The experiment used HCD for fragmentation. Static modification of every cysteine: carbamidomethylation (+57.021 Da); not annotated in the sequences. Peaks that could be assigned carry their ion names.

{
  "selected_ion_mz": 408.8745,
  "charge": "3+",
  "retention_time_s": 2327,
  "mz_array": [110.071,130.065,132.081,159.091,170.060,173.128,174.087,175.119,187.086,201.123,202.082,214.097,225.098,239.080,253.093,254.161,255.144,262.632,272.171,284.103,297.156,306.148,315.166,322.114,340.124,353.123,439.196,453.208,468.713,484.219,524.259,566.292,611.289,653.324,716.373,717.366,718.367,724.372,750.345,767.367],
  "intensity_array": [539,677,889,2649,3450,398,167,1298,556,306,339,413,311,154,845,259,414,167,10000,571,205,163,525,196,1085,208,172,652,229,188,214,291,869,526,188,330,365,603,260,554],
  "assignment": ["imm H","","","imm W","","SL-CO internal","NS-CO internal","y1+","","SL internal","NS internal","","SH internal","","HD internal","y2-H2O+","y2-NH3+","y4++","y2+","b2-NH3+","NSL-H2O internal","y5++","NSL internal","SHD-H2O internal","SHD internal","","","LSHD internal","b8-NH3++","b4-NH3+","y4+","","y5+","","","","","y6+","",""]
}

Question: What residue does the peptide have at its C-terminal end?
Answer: Arginine, symbol R.

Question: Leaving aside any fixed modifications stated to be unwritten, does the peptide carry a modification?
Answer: Modifications to report: none.

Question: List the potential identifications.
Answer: WNSLLSHDPR, 99%

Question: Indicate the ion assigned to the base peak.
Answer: What appears at m/z 272.171 is y2+, namely the last 2 residues (PR), charge 1+.

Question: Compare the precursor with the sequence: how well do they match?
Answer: theoretical_mz=408.8755; error=-2.5 ppm.